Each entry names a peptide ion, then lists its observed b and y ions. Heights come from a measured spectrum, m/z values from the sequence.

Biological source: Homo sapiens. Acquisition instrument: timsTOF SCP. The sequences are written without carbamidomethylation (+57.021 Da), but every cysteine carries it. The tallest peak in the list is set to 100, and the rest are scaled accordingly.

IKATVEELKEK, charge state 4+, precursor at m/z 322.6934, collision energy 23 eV
{276.155, 63} "y2"
{388.213, 100} "y6²⁺"
{404.250, 51} "y3"
{414.271, 71} "b4"
{517.334, 78} "y4"
{646.377, 34} "y5"
{775.420, 71} "y6"

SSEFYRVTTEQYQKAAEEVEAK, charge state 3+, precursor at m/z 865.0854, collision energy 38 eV
{218.150, 60} "y2"
{304.114, 54} "b3"
{347.193, 64} "y3"
{446.261, 41} "y4"
{451.182, 52} "b4"
{551.791, 71} "y10²⁺"
{575.304, 77} "y5"
{600.780, 74} "b10²⁺"
{633.322, 54} "y11²⁺"
{664.810, 100} "b11²⁺"
{697.352, 55} "y12²⁺"
{704.346, 32} "y6"
{761.873, 68} "y13²⁺"
{770.347, 41} "b6"
{775.383, 54} "y7"
{810.370, 56} "b13²⁺"
{846.420, 56} "y8"
{869.415, 19} "b7"
{909.936, 62} "b15²⁺"
{974.515, 16} "y9"
{1102.574, 20} "y10"
{1188.553, 28} "b20²⁺"
{1200.553, 31} "b10"
{1328.612, 8} "b11"

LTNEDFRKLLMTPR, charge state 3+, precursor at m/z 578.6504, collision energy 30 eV
{272.172, 95} "y2"
{365.718, 92} "y6²⁺"
{373.219, 50} "y3"
{438.714, 100} "b7²⁺"
{504.260, 68} "y4"
{507.816, 12} "y8²⁺"
{559.304, 49} "b9²⁺"
{573.251, 50} "b5"
{581.350, 72} "y9²⁺"
{615.846, 50} "b10²⁺"
{617.344, 61} "y5"
{638.863, 81} "y10²⁺"
{703.385, 44} "y11²⁺"
{760.406, 94} "y12²⁺"
{810.930, 55} "y13²⁺"
{858.523, 9} "y7"
{1004.516, 50} "b8"

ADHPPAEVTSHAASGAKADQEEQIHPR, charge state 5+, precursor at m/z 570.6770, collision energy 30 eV
{272.172, 53} "y2"
{324.130, 15} "b3"
{409.231, 76} "y3"
{522.315, 24} "y4"
{607.283, 51} "b12²⁺"
{611.794, 51} "y10²⁺"
{675.842, 12} "y11²⁺"
{718.315, 100} "b7"
{779.416, 31} "y6"
{817.384, 55} "b8"
{1036.517, 65} "y8"

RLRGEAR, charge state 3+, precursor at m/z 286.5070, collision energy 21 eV
{246.156, 38} "y2"
{270.192, 78} "b2"
{306.682, 53} "b5²⁺"
{351.206, 100} "y6²⁺"
{375.199, 27} "y3"
{432.220, 42} "y4"

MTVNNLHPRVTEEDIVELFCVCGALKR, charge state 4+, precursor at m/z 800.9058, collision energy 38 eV
{233.095, 100} "b2"
{332.164, 50} "b3"
{352.697, 55} "y6²⁺"
{402.231, 17} "y7²⁺"
{416.298, 53} "y3"
{446.207, 42} "b4"
{482.247, 56} "y8²⁺"
{487.335, 76} "y4"
{532.277, 52} "b9²⁺"
{544.357, 80} "y5"
{555.781, 68} "y9²⁺"
{560.250, 17} "b5"
{581.811, 9} "b10²⁺"
{612.323, 44} "y10²⁺"
{632.335, 52} "b11²⁺"
{673.334, 40} "b6"
{676.844, 77} "y11²⁺"
{696.856, 46} "b12²⁺"
{704.387, 93} "y6"
{726.379, 35} "y12²⁺"
{761.378, 50} "b13²⁺"
{782.921, 41} "y13²⁺"
{803.456, 100} "y7"
{810.393, 61} "b7"
{818.891, 53} "b14²⁺"
{875.433, 54} "b15²⁺"
{924.967, 90} "b16²⁺"
{963.486, 58} "y8"
{989.489, 40} "b17²⁺"
{1110.555, 17} "y9"

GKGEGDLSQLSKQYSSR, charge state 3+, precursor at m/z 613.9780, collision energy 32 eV
{243.145, 35} "b3"
{262.151, 29} "y2"
{320.656, 56} "y5²⁺"
{329.164, 74} "b7²⁺"
{349.183, 43} "y3"
{372.188, 29} "b4"
{384.704, 27} "y6²⁺"
{428.220, 61} "y7²⁺"
{429.209, 26} "b5"
{484.762, 67} "y8²⁺"
{512.246, 100} "y4"
{536.767, 14} "b11²⁺"
{544.236, 21} "b6"
{592.307, 36} "y10²⁺"
{640.305, 23} "y5"
{648.849, 41} "y11²⁺"
{657.320, 26} "b7"
{664.844, 37} "b13²⁺"
{706.362, 18} "y12²⁺"
{734.873, 28} "y13²⁺"
{744.352, 24} "b8"
{768.400, 51} "y6"
{789.892, 65} "b15²⁺"
{799.394, 5} "y14²⁺"
{827.905, 70} "y15²⁺"
{855.432, 68} "y7"
{872.411, 31} "b9"
{968.516, 30} "y8"
{985.495, 16} "b10"
{1072.527, 10} "b11"
{1096.575, 5} "y9"
{1183.607, 27} "y10"

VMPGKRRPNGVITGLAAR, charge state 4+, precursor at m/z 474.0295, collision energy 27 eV
{231.116, 30} "b2"
{317.193, 100} "y3"
{413.247, 48} "b7²⁺"
{430.277, 60} "y4"
{487.299, 53} "y5"
{547.306, 55} "b10²⁺"
{588.346, 80} "y6"
{596.840, 63} "b11²⁺"
{653.382, 24} "b12²⁺"
{701.430, 40} "y7"
{732.417, 40} "b14²⁺"
{825.488, 32} "b7"
{1093.605, 9} "b10"

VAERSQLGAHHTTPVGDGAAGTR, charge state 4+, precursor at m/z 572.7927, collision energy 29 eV
{266.646, 42} "y6²⁺"
{333.188, 88} "y3"
{404.225, 100} "y4"
{450.730, 63} "y10²⁺"
{475.262, 59} "y5"
{532.284, 60} "y6"
{647.311, 98} "y7"
{704.332, 83} "y8"
{792.916, 65} "b15²⁺"
{803.401, 10} "y9"
{907.451, 53} "b18²⁺"

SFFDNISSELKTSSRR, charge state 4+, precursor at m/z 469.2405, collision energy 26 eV
{235.108, 36} "b2"
{424.259, 69} "y7²⁺"
{488.780, 100} "y8²⁺"
{505.284, 22} "y4"
{532.296, 55} "y9²⁺"
{575.812, 80} "y10²⁺"
{606.332, 31} "y5"
{632.354, 67} "y11²⁺"
{689.376, 40} "y12²⁺"
{734.427, 24} "y6"
{746.889, 37} "y13²⁺"
{847.511, 40} "y7"

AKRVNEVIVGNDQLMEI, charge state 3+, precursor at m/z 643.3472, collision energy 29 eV
{261.145, 16} "y2"
{392.185, 22} "y3"
{399.235, 38} "b7²⁺"
{455.309, 30} "b4"
{455.777, 27} "b8²⁺"
{505.269, 31} "y4"
{505.311, 49} "b9²⁺"
{533.822, 27} "b10²⁺"
{569.352, 20} "b5"
{590.844, 33} "b11²⁺"
{648.357, 35} "b12²⁺"
{698.394, 41} "b6"
{712.386, 100} "b13²⁺"
{748.355, 12} "y6"
{768.928, 60} "b14²⁺"
{797.463, 54} "b7"
{834.448, 33} "b15²⁺"
{898.970, 28} "b16²⁺"
{910.547, 38} "b8"
{1009.615, 10} "b9"
{1295.707, 5} "b12"

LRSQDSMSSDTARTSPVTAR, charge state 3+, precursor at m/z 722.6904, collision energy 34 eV
{446.272, 46} "y4"
{453.211, 44} "b8²⁺"
{479.775, 89} "y9²⁺"
{485.283, 22} "b4"
{530.299, 100} "y10²⁺"
{600.310, 57} "b5"
{630.357, 18} "y6"
{631.328, 10} "y12²⁺"
{674.844, 57} "y13²⁺"
{687.342, 8} "b6"
{731.405, 69} "y7"
{783.881, 28} "y15²⁺"
{818.383, 49} "b7"
{910.434, 64} "b17²⁺"
{1107.474, 53} "b10"

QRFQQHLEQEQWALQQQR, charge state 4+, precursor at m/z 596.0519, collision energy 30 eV
{303.178, 18} "y2"
{336.693, 6} "y5²⁺"
{413.209, 39} "b6²⁺"
{431.236, 18} "y3"
{432.235, 27} "b3"
{469.751, 32} "b7²⁺"
{534.273, 42} "b8²⁺"
{559.295, 35} "y4"
{560.294, 26} "b4"
{598.302, 31} "b9²⁺"
{662.823, 18} "b10²⁺"
{672.379, 100} "y5"
{688.353, 21} "b5"
{726.853, 43} "b11²⁺"
{743.416, 31} "y6"
{819.892, 20} "b12²⁺"
{825.411, 15} "b6"
{929.495, 20} "y7"
{938.495, 37} "b7"
{1067.538, 24} "b8"